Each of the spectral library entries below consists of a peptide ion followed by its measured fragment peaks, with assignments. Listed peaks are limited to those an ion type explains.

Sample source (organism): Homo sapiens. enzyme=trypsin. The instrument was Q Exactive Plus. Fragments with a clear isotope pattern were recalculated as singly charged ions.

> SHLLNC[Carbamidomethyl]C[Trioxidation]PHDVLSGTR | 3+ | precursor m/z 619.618
110.071,24 (imm(H)) / 133.043,17 (imm(C(cam)))
175.119,24 (y1) / 207.124,16 (int(PH-28))
225.098,104 (b2) / 235.119,97 (int(PH))
276.165,14 (y2) / 333.187,24 (y3)
338.182,93 (b3) / 350.146,18 (int(PHD))
420.218,68 (y4) / 451.266,38 (b4)
533.303,77 (y5) / 565.305,22 (b5)
632.373,36 (y6) / 703.790,13 (y12^2)
725.338,134 (b6) / 747.399,158 (y7)
876.322,19 (b7) / 884.458,210 (y8)
963.500,68 (y9-18) / 981.510,999 (y9)
1632.735,16 (y14) / 1856.832,39 (p)
Probability: 0.90